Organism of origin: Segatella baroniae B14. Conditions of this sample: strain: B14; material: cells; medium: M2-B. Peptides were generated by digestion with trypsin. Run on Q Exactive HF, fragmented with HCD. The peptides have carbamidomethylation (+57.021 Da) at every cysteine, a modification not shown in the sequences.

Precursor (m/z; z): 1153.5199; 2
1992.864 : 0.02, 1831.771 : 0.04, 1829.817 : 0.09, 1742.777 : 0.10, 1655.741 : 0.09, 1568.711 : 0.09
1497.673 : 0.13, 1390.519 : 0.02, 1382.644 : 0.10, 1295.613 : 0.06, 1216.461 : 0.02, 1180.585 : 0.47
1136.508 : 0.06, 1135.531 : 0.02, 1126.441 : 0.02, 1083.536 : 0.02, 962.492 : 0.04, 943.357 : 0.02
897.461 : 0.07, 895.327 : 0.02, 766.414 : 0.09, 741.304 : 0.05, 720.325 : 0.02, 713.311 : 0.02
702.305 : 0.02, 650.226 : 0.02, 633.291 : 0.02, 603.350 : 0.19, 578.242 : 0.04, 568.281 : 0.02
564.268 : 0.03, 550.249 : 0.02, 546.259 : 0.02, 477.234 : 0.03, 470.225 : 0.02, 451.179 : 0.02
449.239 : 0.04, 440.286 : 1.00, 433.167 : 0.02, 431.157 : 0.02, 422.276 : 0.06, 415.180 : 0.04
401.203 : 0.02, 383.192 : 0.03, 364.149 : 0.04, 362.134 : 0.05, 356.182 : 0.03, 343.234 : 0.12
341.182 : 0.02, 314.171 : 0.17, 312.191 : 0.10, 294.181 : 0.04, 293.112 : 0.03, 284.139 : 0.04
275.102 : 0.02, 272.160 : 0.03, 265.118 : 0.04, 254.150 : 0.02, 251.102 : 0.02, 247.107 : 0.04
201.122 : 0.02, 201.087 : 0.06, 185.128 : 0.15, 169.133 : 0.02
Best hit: LAEYSSSADSDPWMYYPPVK
Confidence in the match: 0.99
PTMs: none; Elemental formula: C106H148N22O34S; Error: +0.2 ppm; Share of listed intensity explained: 82%; Bond coverage: 16 of 19; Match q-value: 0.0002; Source protein: BNR/Asp-box repeat domain protein (PBR_0538, D8DZS3); Taxon: Segatella baroniae; Stretches of unproven order: L1-A2, P18-K20
Fragment annotation:
- y3, 343.23
- y4, 440.29
- y5, 603.35
- y6, 766.41
- y7, 897.46
- y8, 1083.54
- y9, 1180.59
- y10, 1295.61
- y11, 1382.64
- y12, 1497.67
- y13, 1568.71
- y14, 1655.74
- y15, 1742.78
- y16, 1829.82
- y17, 1992.86
- b2, 185.13
- b3, 314.17
- b4, 477.23
- b5, 564.27
- y4-H2O, 422.28
- b5-H2O, 546.26
- b6-H2O, 633.29
- b7-H2O, 720.33
- a4, 449.24
- int AE, 201.09
- int YS, 251.10
- int EY-CO, 265.12
- int EY-H2O, 275.10
- int PW, 284.14
- int EY, 293.11
- int PPV, 294.18
- int AEY, 364.15
- int PWM, 415.18
- int AEYS, 451.18
- int PWMY, 578.24
- int PWMYY, 741.30